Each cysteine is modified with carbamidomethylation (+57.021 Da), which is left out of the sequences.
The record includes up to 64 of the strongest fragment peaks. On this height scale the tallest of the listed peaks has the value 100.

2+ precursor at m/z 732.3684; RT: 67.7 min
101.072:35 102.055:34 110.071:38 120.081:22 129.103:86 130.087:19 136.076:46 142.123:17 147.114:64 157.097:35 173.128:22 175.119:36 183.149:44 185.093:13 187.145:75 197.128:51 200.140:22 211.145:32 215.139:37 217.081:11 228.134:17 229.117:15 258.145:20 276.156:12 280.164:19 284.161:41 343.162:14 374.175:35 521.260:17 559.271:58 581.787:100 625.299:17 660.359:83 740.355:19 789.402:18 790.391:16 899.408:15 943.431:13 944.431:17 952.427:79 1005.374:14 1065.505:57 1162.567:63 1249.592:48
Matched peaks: y1+ at 147.114; y2+ at 276.156; y6+ at 660.359; y7+ at 789.402; y8+ at 952.427; y9+ at 1065.505; y10+ at 1162.567; y10++ at 581.787; y11+ at 1249.592; y11++ at 625.299; b2+ at 215.139; y1-H2O+ at 129.103; y1-NH3+ at 130.087; y2-H2O+ at 258.145; b2-H2O+ at 197.128; b3-H2O+ at 284.161; a2+ at 187.145; int SP-CO at 157.097; int PL-CO at 183.149; int SP at 185.093; int PL at 211.145; int PLM[Dioxidation] at 374.175; E immonium at 102.055
Sequence: ITSPLM[Dioxidation]EPSSIEK
ID confidence: 90%
Formula: C62H106N14O24S
Calculated monoisotopic mass: 1462.7225 Da
Error: -0.2 ppm
From protein: Proteasome subunit alpha type-5 (PSMA5, P28066)
Location: 54-66
Protein's organism: Homo sapiens
Observed mass: 1462.722 Da
Residues whose order the peaks leave open: I1-T2, P8-I11

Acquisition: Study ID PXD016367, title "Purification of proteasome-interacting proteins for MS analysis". Material from Homo sapiens was analysed. Recorded for this sample: strain: HCT116; material: cells; genotype: PSMD6-EGFP-3xFLAG knock-in (homozygous); treatment: formaldehyde cross-linking 0.2%; extract: anti-FLAG pull-down, FLAG peptide elution. Digest: trypsin. Acquisition: HCD on Q Exactive.